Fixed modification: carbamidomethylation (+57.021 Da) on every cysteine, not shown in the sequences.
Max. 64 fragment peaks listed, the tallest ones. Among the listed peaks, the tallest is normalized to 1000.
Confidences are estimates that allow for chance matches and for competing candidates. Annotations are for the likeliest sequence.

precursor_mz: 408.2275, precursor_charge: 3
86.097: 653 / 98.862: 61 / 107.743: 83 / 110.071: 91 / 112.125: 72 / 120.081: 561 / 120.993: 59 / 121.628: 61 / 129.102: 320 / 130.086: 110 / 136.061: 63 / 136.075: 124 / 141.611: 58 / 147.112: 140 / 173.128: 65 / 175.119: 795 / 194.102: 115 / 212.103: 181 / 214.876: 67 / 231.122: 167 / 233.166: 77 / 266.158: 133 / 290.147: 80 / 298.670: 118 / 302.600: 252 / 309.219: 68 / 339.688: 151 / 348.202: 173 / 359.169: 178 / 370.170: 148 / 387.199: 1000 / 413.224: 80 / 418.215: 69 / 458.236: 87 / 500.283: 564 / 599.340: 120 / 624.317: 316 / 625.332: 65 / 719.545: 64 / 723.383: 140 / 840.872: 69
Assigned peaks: y1 175.12; y2 290.15; y3 387.20; y3^2 194.10; y4 500.28; y5 599.34; b2 266.16; b5 624.32; b6 723.38; y3-NH3 370.17; int(PN) 212.10; int(PNF) 359.17; int(PNFV) 458.24; imm L/I 86.10; imm H 110.07; imm F 120.08
Best hit: KHPNFVLPDR [0.99]
Chemical formula: C56H87N17O14
Error: -1.0 ppm
Intensity explained: 66%
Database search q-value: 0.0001
Source protein: Malate synthase (ASPBRDRAFT_46355, A0A1L9UBU2)
Residues the ladder does not order: K1-H2, P3-F5

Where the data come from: The sample was prepared from Aspergillus brasiliensis CBS 101740. Recorded for this sample: strain: CBS 101740; material: conidia; treatment: untreated control; dose: 0 J/cm2. The peptides come from proteins digested with trypsin. For these measurements the instrument was Q Exactive HF.